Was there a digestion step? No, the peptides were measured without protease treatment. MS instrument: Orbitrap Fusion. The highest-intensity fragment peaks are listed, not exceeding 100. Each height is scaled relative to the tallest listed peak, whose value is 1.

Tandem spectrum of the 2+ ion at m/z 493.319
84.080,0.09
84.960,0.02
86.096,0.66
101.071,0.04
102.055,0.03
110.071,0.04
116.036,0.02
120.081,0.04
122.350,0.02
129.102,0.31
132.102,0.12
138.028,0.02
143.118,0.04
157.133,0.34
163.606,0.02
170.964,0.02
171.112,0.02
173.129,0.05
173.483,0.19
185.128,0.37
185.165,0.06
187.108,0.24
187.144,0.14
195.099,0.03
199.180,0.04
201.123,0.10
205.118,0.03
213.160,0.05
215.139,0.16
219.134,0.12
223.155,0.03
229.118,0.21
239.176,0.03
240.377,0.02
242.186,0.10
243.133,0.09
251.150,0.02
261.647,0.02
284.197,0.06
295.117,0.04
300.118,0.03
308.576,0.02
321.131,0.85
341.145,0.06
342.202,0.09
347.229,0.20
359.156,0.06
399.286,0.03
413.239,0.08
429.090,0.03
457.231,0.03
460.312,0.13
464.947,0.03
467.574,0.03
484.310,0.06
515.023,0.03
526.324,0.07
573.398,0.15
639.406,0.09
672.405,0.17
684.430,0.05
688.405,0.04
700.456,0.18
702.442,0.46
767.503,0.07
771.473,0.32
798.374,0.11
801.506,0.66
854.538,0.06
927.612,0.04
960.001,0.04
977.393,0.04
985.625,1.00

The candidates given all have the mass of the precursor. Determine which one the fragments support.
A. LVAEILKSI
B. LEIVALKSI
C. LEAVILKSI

The answer is A. Count the b and y ions that match: 13 for A, 9 for B and 11 for C.

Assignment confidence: 0.99
Labelled peaks: Imm-K-NH3 at 84.080; Imm-L/I at 86.096; Imm-E at 102.055; y1 at 132.102; a2 at 185.165; y2-H2O at 201.123; b2 at 213.160; y2 at 219.134; b3 at 284.197; y3 at 347.229; b4 at 413.239; y4 at 460.312; prec-H2O++ at 484.310; b5 at 526.324; y5 at 573.398; b6 at 639.406; y6-H2O at 684.430; y6 at 702.442; b7 at 767.503; b8 at 854.538; prec at 985.625